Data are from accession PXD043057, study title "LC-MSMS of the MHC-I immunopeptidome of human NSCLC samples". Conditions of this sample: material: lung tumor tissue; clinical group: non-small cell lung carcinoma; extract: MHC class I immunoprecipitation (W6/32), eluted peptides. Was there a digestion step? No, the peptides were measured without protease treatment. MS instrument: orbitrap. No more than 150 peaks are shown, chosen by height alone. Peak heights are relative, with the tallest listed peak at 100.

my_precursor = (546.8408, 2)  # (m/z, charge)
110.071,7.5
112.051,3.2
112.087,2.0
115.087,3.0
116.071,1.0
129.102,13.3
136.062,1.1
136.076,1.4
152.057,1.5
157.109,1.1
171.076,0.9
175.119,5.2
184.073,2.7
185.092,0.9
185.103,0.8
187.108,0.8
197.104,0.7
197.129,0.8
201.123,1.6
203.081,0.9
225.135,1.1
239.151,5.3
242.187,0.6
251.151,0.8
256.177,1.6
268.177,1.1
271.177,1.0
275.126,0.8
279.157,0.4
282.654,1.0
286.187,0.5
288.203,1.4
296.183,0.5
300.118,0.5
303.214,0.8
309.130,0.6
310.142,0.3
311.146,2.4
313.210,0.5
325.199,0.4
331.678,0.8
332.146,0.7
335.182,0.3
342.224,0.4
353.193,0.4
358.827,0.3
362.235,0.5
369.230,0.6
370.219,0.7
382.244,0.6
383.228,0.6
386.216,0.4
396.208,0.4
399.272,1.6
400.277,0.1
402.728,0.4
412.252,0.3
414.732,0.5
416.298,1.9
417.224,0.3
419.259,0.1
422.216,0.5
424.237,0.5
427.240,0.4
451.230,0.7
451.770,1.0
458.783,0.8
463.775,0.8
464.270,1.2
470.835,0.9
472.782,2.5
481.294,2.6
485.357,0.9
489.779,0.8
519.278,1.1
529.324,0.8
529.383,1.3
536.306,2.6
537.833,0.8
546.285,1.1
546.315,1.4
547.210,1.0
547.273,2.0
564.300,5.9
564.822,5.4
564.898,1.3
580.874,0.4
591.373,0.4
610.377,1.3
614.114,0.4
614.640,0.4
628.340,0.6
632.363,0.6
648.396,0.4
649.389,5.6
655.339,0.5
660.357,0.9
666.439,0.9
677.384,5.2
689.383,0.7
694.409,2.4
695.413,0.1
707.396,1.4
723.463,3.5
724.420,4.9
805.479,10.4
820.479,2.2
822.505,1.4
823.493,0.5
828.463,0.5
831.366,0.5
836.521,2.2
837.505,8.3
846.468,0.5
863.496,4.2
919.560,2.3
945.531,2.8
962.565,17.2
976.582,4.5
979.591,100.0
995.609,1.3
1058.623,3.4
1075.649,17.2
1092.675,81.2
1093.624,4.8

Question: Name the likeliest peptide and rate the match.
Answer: VRNGHIKRI
Certainty: 0.99
Close rivals: none

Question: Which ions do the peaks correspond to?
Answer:
288.203: y2+
416.298: y3+
529.383: y4+
666.439: y5+
723.463: y6+
362.235: y6++
837.505: y7+
419.259: y7++
256.177: b2+
370.219: b3+
427.240: b4+
564.300: b5+
282.654: b5++
677.384: b6+
805.479: b7+
481.294: b8++
271.177: y2-NH3+
399.272: y3-NH3+
820.479: y7-NH3+
976.582: y8-NH3+
239.151: b2-NH3+
353.193: b3-NH3+
660.357: b6-NH3+
472.782: b8-NH3++
342.224: a3+
536.306: a5+
649.389: a6+
537.833: prec-H2O++
1092.675: prec+
110.071: Imm-H
112.087: Imm-R-NH3
400.277: y3-NH3+ iso1

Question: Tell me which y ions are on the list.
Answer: y2, y3, y4, y5, y6 and y7.

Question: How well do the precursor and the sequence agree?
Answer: The calculated m/z is 546.8411, so the error is -0.5 ppm.

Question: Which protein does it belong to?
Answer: Cilia- and flagella-associated protein 20 (CFAP20, Q9Y6A4), residues 29 to 37.

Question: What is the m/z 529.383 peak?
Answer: For m/z 529.383, the assignment is y4+: the last 4 residues (IKRI), charge 1+.